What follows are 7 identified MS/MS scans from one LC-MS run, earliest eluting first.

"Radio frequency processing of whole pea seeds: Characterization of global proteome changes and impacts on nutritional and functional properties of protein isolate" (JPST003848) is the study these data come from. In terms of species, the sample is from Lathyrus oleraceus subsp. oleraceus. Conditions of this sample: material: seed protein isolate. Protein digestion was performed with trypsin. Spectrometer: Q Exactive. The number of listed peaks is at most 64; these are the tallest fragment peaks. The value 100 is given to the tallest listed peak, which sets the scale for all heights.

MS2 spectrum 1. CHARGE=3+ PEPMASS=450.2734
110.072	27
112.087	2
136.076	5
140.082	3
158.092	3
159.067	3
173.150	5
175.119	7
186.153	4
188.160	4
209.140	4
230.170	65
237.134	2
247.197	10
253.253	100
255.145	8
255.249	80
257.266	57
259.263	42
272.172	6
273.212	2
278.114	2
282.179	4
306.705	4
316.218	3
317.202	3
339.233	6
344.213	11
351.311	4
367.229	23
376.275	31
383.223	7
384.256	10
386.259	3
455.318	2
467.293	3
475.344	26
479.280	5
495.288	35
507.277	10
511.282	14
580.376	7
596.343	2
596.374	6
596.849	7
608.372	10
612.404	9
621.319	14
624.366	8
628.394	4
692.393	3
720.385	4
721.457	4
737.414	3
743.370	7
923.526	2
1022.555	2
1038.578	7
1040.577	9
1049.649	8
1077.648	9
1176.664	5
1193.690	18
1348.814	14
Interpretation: (tmt)-NYNVK(tmt)PR
ID confidence: high
Assigned peaks:
110.072	27 "n/a"
112.087	2 "imm(R-NH3)"
136.076	5 "imm(Y)"
140.082	3 "n/a"
158.092	3 "y1-NH3"
159.067	3 "n/a"
173.150	5 "n/a"
175.119	7 "y1"
186.153	4 "n/a"
188.160	4 "n/a"
209.140	4 "n/a"
230.170	65 "cleaved tag"
237.134	2 "n/a"
247.197	10 "n/a"
253.253	100 "n/a"
255.145	8 "y2-NH3"
255.249	80 "n/a"
257.266	57 "n/a"
259.263	42 "n/a"
272.172	6 "y2"
273.212	2 "n/a"
278.114	2 "n/a"
282.179	4 "n/a"
306.705	4 "y3-NH3^2+"
316.218	3 "a1"
317.202	3 "n/a"
339.233	6 "n/a"
344.213	11 "b1"
351.311	4 "n/a"
367.229	23 "n/a"
376.275	31 "n/a"
383.223	7 "n/a"
384.256	10 "n/a"
386.259	3 "n/a"
455.318	2 "n/a"
467.293	3 "n/a"
475.344	26 "n/a"
479.280	5 "a2"
495.288	35 "n/a"
507.277	10 "b2"
511.282	14 "n/a"
580.376	7 "n/a"
596.343	2 "n/a"
596.374	6 "n/a"
596.849	7 "n/a"
608.372	10 "n/a"
612.404	9 "y3-NH3"
621.319	14 "b3"
624.366	8 "n/a"
628.394	4 "n/a"
692.393	3 "a4"
720.385	4 "b4"
721.457	4 "n/a"
737.414	3 "n/a"
743.370	7 "n/a"
923.526	2 "n/a"
1022.555	2 "n/a"
1038.578	7 "n/a"
1040.577	9 "n/a"
1049.649	8 "a5"
1077.648	9 "b5"
1176.664	5 "n/a"
1193.690	18 "n/a"
1348.814	14 "prec"

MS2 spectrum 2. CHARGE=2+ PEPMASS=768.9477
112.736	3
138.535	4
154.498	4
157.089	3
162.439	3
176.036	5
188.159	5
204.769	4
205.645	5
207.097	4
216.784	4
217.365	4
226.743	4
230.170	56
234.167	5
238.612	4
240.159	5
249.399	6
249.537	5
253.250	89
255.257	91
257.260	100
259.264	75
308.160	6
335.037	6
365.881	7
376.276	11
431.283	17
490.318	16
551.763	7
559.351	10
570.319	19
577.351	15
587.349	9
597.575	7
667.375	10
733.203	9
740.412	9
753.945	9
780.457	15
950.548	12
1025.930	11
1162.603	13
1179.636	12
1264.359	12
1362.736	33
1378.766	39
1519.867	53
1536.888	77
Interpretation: (tmt)-SRNPIYSNK(tmt)
ID confidence: high
Assigned peaks:
112.736	3 "n/a"
138.535	4 "n/a"
154.498	4 "n/a"
157.089	3 "n/a"
162.439	3 "n/a"
176.036	5 "n/a"
188.159	5 "n/a"
204.769	4 "n/a"
205.645	5 "n/a"
207.097	4 "n/a"
216.784	4 "n/a"
217.365	4 "n/a"
226.743	4 "n/a"
230.170	56 "cleaved tag"
234.167	5 "n/a"
238.612	4 "n/a"
240.159	5 "n/a"
249.399	6 "n/a"
249.537	5 "n/a"
253.250	89 "n/a"
255.257	91 "n/a"
257.260	100 "n/a"
259.264	75 "n/a"
308.160	6 "n/a"
335.037	6 "n/a"
365.881	7 "n/a"
376.276	11 "y1"
431.283	17 "n/a"
490.318	16 "y2"
551.763	7 "n/a"
559.351	10 "a3"
570.319	19 "b3-NH3"
577.351	15 "y3"
587.349	9 "b3"
597.575	7 "n/a"
667.375	10 "b4-NH3"
733.203	9 "n/a"
740.412	9 "y4"
753.945	9 "n/a"
780.457	15 "b5-NH3"
950.548	12 "y6"
1025.930	11 "n/a"
1162.603	13 "n/a"
1179.636	12 "n/a"
1264.359	12 "n/a"
1362.736	33 "n/a"
1378.766	39 "n/a"
1519.867	53 "n/a"
1536.888	77 "prec"

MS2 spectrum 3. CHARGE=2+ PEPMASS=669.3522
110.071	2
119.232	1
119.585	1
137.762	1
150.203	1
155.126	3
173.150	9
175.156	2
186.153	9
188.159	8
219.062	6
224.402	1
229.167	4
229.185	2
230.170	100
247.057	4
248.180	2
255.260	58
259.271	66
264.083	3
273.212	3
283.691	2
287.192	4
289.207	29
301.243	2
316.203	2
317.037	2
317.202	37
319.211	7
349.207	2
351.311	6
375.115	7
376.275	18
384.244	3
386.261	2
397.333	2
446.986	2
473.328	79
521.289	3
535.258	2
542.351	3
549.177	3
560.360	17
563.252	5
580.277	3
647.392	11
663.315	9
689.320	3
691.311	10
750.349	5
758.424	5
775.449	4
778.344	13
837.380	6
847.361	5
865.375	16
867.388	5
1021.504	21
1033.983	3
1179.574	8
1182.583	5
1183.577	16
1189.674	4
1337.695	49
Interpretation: [+229.1629]-SPC[+45.9877]QSSPK[+229.1629]
ID confidence: high
Assigned peaks:
110.071	2 "n/a"
119.232	1 "n/a"
119.585	1 "n/a"
137.762	1 "n/a"
150.203	1 "n/a"
155.126	3 "n/a"
173.150	9 "n/a"
175.156	2 "n/a"
186.153	9 "n/a"
188.159	8 "n/a"
219.062	6 "n/a"
224.402	1 "n/a"
229.167	4 "n/a"
229.185	2 "n/a"
230.170	100 "cleaved tag"
247.057	4 "n/a"
248.180	2 "n/a"
255.260	58 "n/a"
259.271	66 "n/a"
264.083	3 "n/a"
273.212	3 "n/a"
283.691	2 "n/a"
287.192	4 "n/a"
289.207	29 "a1"
301.243	2 "n/a"
316.203	2 "n/a"
317.037	2 "n/a"
317.202	37 "b1"
319.211	7 "n/a"
349.207	2 "n/a"
351.311	6 "n/a"
375.115	7 "int. PC[+45.9877]Q"
376.275	18 "y1"
384.244	3 "n/a"
386.261	2 "a2"
397.333	2 "n/a"
446.986	2 "n/a"
473.328	79 "y2"
521.289	3 "n/a"
535.258	2 "a3"
542.351	3 "y3-H2O"
549.177	3 "int. PC[+45.9877]QSS"
560.360	17 "y3"
563.252	5 "b3"
580.277	3 "n/a"
647.392	11 "y4"
663.315	9 "a4"
689.320	3 "n/a"
691.311	10 "b4"
750.349	5 "a5"
758.424	5 "y5-NH3"
775.449	4 "y5"
778.344	13 "b5"
837.380	6 "a6"
847.361	5 "b6-H2O"
865.375	16 "b6"
867.388	5 "n/a"
1021.504	21 "y7"
1033.983	3 "n/a"
1179.574	8 "n/a"
1182.583	5 "n/a"
1183.577	16 "n/a"
1189.674	4 "n/a"
1337.695	49 "prec"

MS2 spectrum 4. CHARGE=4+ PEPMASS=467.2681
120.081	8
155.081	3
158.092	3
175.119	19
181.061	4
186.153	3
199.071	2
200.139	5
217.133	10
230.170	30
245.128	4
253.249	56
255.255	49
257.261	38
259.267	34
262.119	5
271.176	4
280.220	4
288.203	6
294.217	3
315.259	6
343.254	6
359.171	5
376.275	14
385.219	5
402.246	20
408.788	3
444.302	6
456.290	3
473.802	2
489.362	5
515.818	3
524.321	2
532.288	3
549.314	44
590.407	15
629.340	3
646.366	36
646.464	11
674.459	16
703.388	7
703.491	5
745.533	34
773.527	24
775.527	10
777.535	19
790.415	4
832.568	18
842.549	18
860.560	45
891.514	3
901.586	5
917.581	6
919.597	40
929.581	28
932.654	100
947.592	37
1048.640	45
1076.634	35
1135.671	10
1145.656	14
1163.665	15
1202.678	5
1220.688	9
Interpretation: (tmt)-K(tmt)SVSSESGPFNLR
ID confidence: very high
Assigned peaks:
120.081	8 "imm(F)"
155.081	3 "int. GP"
158.092	3 "y1-NH3"
175.119	19 "y1"
181.061	4 "n/a"
186.153	3 "n/a"
199.071	2 "n/a"
200.139	5 "n/a"
217.133	10 "int. PF-CO"
230.170	30 "cleaved tag"
245.128	4 "int. PF"
253.249	56 "n/a"
255.255	49 "n/a"
257.261	38 "n/a"
259.267	34 "n/a"
262.119	5 "int. FN"
271.176	4 "y2-NH3"
280.220	4 "n/a"
288.203	6 "y2"
294.217	3 "b1^2+"
315.259	6 "n/a"
343.254	6 "n/a"
359.171	5 "int. PFN"
376.275	14 "n/a"
385.219	5 "y3-NH3"
402.246	20 "y3"
408.788	3 "n/a"
444.302	6 "n/a"
456.290	3 "n/a"
473.802	2 "n/a"
489.362	5 "n/a"
515.818	3 "n/a"
524.321	2 "n/a"
532.288	3 "y4-NH3"
549.314	44 "y4"
590.407	15 "n/a"
629.340	3 "y5-NH3"
646.366	36 "y5"
646.464	11 "a2"
674.459	16 "b2"
703.388	7 "y6"
703.491	5 "n/a"
745.533	34 "a3"
773.527	24 "b3"
775.527	10 "n/a"
777.535	19 "n/a"
790.415	4 "y7"
832.568	18 "a4"
842.549	18 "b4-H2O"
860.560	45 "b4"
891.514	3 "n/a"
901.586	5 "n/a"
917.581	6 "n/a"
919.597	40 "a5"
929.581	28 "b5-H2O"
932.654	100 "n/a"
947.592	37 "b5"
1048.640	45 "a6"
1076.634	35 "b6"
1135.671	10 "a7"
1145.656	14 "b7-H2O"
1163.665	15 "b7"
1202.678	5 "b8-H2O"
1220.688	9 "b8"

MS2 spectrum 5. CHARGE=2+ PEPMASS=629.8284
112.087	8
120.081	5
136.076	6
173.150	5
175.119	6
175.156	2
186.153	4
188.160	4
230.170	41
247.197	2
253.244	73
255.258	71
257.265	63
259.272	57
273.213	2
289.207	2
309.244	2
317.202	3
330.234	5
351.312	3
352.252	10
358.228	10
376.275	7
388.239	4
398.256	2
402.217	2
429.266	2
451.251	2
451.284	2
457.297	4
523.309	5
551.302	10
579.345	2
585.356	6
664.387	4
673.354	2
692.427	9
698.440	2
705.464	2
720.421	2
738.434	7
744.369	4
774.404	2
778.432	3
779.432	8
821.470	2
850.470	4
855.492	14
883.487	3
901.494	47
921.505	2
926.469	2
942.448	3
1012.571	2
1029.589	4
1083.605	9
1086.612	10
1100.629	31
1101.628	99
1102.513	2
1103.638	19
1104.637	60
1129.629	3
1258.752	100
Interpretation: (tmt)-SPMAGTFYR
ID confidence: high
Assigned peaks:
112.087	8 "imm(R-NH3)"
120.081	5 "imm(F)"
136.076	6 "imm(Y)"
173.150	5 "n/a"
175.119	6 "y1"
175.156	2 "n/a"
186.153	4 "n/a"
188.160	4 "n/a"
230.170	41 "cleaved tag"
247.197	2 "n/a"
253.244	73 "n/a"
255.258	71 "n/a"
257.265	63 "n/a"
259.272	57 "n/a"
273.213	2 "n/a"
289.207	2 "a1"
309.244	2 "n/a"
317.202	3 "b1"
330.234	5 "n/a"
351.312	3 "n/a"
352.252	10 "n/a"
358.228	10 "n/a"
376.275	7 "n/a"
388.239	4 "n/a"
398.256	2 "n/a"
402.217	2 "n/a"
429.266	2 "n/a"
451.251	2 "n/a"
451.284	2 "n/a"
457.297	4 "n/a"
523.309	5 "n/a"
551.302	10 "n/a"
579.345	2 "n/a"
585.356	6 "n/a"
664.387	4 "n/a"
673.354	2 "b5"
692.427	9 "n/a"
698.440	2 "n/a"
705.464	2 "n/a"
720.421	2 "n/a"
738.434	7 "n/a"
744.369	4 "n/a"
774.404	2 "b6"
778.432	3 "n/a"
779.432	8 "n/a"
821.470	2 "n/a"
850.470	4 "n/a"
855.492	14 "n/a"
883.487	3 "n/a"
901.494	47 "n/a"
921.505	2 "n/a"
926.469	2 "n/a"
942.448	3 "y8"
1012.571	2 "n/a"
1029.589	4 "n/a"
1083.605	9 "n/a"
1086.612	10 "n/a"
1100.629	31 "n/a"
1101.628	99 "n/a"
1102.513	2 "n/a"
1103.638	19 "n/a"
1104.637	60 "n/a"
1129.629	3 "n/a"
1258.752	100 "n/a"

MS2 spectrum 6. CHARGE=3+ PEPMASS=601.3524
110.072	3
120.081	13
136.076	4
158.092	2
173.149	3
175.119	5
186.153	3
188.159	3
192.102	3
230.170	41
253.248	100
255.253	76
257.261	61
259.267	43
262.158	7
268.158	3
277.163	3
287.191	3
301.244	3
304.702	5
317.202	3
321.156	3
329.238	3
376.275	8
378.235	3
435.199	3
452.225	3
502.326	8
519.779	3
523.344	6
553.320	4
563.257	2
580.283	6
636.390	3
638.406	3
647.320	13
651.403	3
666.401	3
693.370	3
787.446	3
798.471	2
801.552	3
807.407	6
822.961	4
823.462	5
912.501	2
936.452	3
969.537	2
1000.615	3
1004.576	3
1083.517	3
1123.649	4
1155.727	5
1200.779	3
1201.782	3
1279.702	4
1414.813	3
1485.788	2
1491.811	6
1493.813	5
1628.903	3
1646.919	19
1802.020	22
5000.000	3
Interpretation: (tmt)-GTSGDK(tmt)FQFK(tmt)
ID confidence: high
Assigned peaks:
110.072	3 "n/a"
120.081	13 "imm(F)"
136.076	4 "n/a"
158.092	2 "n/a"
173.149	3 "n/a"
175.119	5 "n/a"
186.153	3 "n/a"
188.159	3 "n/a"
192.102	3 "n/a"
230.170	41 "cleaved tag"
253.248	100 "n/a"
255.253	76 "n/a"
257.261	61 "n/a"
259.267	43 "n/a"
262.158	7 "n/a"
268.158	3 "n/a"
277.163	3 "n/a"
287.191	3 "b1"
301.244	3 "n/a"
304.702	5 "n/a"
317.202	3 "n/a"
321.156	3 "n/a"
329.238	3 "n/a"
376.275	8 "y1"
378.235	3 "n/a"
435.199	3 "n/a"
452.225	3 "n/a"
502.326	8 "n/a"
519.779	3 "n/a"
523.344	6 "y2"
553.320	4 "n/a"
563.257	2 "n/a"
580.283	6 "n/a"
636.390	3 "n/a"
638.406	3 "n/a"
647.320	13 "b5"
651.403	3 "y3"
666.401	3 "n/a"
693.370	3 "n/a"
787.446	3 "n/a"
798.471	2 "y4"
801.552	3 "n/a"
807.407	6 "n/a"
822.961	4 "n/a"
823.462	5 "n/a"
912.501	2 "n/a"
936.452	3 "n/a"
969.537	2 "n/a"
1000.615	3 "n/a"
1004.576	3 "b6"
1083.517	3 "n/a"
1123.649	4 "n/a"
1155.727	5 "y5"
1200.779	3 "n/a"
1201.782	3 "n/a"
1279.702	4 "b8"
1414.813	3 "y8"
1485.788	2 "n/a"
1491.811	6 "n/a"
1493.813	5 "n/a"
1628.903	3 "n/a"
1646.919	19 "n/a"
1802.020	22 "n/a"
5000.000	3 "n/a"

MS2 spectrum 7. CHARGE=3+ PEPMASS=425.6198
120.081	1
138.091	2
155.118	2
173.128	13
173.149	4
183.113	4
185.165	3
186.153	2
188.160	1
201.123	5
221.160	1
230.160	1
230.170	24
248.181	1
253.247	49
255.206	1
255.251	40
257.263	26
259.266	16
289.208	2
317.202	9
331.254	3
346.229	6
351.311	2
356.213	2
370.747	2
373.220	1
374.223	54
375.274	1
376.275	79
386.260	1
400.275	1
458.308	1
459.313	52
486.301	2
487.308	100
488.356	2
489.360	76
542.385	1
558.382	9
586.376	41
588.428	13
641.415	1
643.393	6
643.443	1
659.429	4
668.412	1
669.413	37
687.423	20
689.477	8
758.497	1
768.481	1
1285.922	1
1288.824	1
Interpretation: (tmt)-SGIVTVIK(tmt)
ID confidence: very high
Assigned peaks:
120.081	1 "n/a"
138.091	2 "n/a"
155.118	2 "n/a"
173.128	13 "int. VT-CO"
173.149	4 "n/a"
183.113	4 "int. VT-H2O"
185.165	3 "n/a"
186.153	2 "n/a"
188.160	1 "n/a"
201.123	5 "int. VT"
221.160	1 "n/a"
230.160	1 "n/a"
230.170	24 "cleaved tag"
248.181	1 "n/a"
253.247	49 "n/a"
255.206	1 "n/a"
255.251	40 "n/a"
257.263	26 "n/a"
259.266	16 "n/a"
289.208	2 "a1"
317.202	9 "b1"
331.254	3 "n/a"
346.229	6 "a2"
351.311	2 "n/a"
356.213	2 "b2-H2O"
370.747	2 "n/a"
373.220	1 "n/a"
374.223	54 "b2"
375.274	1 "n/a"
376.275	79 "y1"
386.260	1 "y5-NH3^2+"
400.275	1 "n/a"
458.308	1 "n/a"
459.313	52 "a3"
486.301	2 "n/a"
487.308	100 "b3"
488.356	2 "n/a"
489.360	76 "y2"
542.385	1 "n/a"
558.382	9 "a4"
586.376	41 "b4"
588.428	13 "y3"
641.415	1 "n/a"
643.393	6 "n/a"
643.443	1 "n/a"
659.429	4 "a5"
668.412	1 "n/a"
669.413	37 "b5-H2O"
687.423	20 "b5"
689.477	8 "y4"
758.497	1 "n/a"
768.481	1 "b6-H2O"
1285.922	1 "n/a"
1288.824	1 "n/a"